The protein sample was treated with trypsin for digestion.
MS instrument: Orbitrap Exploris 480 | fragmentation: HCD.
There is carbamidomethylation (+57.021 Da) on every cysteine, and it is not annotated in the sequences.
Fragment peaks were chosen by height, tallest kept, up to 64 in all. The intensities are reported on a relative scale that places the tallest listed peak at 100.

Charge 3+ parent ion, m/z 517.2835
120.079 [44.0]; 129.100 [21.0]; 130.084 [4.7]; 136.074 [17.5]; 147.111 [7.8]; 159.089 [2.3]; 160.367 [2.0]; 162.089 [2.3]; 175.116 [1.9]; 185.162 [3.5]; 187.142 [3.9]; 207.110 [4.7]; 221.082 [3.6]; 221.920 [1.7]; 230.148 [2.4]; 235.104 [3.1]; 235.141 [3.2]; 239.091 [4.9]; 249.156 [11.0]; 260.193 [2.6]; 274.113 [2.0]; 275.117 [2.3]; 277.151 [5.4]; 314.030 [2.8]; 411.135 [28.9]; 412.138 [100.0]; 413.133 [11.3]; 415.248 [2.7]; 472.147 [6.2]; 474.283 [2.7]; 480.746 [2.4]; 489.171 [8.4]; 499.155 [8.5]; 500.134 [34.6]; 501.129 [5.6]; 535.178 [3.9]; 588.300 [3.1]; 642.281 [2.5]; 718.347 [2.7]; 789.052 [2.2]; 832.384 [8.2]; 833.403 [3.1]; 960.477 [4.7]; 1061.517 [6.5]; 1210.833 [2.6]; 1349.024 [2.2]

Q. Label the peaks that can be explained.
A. 136.074 is Imm-Y, 159.089 is Imm-W, 175.116 is y1+, 249.156 is a2+, 277.151 is b2+, 474.283 is y3+, 480.746 is y7++, 718.347 is y5+, 832.384 is y6+, 960.477 is y7+, 1061.517 is y8+

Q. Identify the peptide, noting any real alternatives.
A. LYVLTKNEDLWR
P(correct): 0.99

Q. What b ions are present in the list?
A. b2.

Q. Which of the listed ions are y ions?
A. y1, y3, y5, y6, y7 and y8.

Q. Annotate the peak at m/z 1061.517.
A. You are looking at y8+ at m/z 1061.517, which corresponds to the last 8 residues (TKNEDLWR), charge 1+.

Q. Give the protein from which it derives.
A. Adagio protein 1 (ADO1, Q94BT6), residues 228 to 239 (other genes whose proteins hold it: 2).